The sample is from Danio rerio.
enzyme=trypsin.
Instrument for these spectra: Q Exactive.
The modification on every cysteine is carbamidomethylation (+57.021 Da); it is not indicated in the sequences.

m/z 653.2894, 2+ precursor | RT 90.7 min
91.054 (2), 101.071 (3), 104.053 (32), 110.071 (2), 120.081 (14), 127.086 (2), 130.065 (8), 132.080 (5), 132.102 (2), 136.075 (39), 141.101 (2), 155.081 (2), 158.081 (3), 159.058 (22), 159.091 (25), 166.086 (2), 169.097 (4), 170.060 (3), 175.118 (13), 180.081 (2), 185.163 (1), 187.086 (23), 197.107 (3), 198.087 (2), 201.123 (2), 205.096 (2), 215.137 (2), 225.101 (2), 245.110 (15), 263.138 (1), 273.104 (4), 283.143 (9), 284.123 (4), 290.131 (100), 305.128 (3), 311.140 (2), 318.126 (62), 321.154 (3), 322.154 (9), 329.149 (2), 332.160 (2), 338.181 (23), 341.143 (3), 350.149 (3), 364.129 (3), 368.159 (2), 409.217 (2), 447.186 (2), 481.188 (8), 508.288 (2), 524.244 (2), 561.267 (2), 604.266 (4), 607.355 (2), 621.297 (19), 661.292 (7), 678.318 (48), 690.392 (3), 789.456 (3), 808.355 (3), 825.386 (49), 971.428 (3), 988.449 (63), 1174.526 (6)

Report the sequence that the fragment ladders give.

The precursor ion at m/z 653.2894 carries charge 2+, so its neutral mass is 1304.564 Da.

y series read C-terminus first; origin at water plus a proton (19.018):
y1 175.118: +156.100 = R
y2 338.181: +163.063 = Y
y? 524.244: +186.063 = a gap, perhaps W, or A + D, or E + G
y? 621.297: +97.053 = P
y? 678.318: +57.021 = G
y? 825.386: +147.068 = F
y? 988.449: +163.063 = Y
y? 1174.526: +186.077 = W
Last y ion to whole peptide (MH+): 131.05 = M

Stepping through the b ions from the N-terminus, beginning from a proton (1.007):
b2 318.126: +317.119 = a gap, perhaps M + W
b3 481.188: +163.062 = Y

What the steps support is MWYFGP[186.063]YR; they leave the rest open.

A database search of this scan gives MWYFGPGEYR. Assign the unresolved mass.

GE weighs 186.064, for the gap of 186.063.
The whole peptide comes to 1304.565 Da, against 1304.564 measured.

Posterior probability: 0.99
Annotation: {"104.053": "Imm-M", "120.081": "Imm-F", "127.086": "internal GP-CO", "136.075": "Imm-Y", "155.081": "internal GP", "159.091": "Imm-W", "175.118": "y_1", "205.096": "internal FG", "283.143": "internal YF-CO", "284.123": "internal PGE", "290.131": "a_2", "311.140": "internal YF", "318.126": "b_2", "321.154": "y_2-NH3", "322.154": "internal WY-CO", "338.181": "y_2", "341.143": "internal GPGE", "350.149": "internal WY", "368.159": "internal YFG", "447.186": "internal PGEY", "481.188": "b_3", "524.244": "y_4", "604.266": "y_5-NH3", "621.297": "y_5", "661.292": "y_6-NH3", "678.318": "y_6", "808.355": "y_7-NH3", "825.386": "y_7", "971.428": "y_8-NH3", "988.449": "y_8", "1174.526": "y_9"}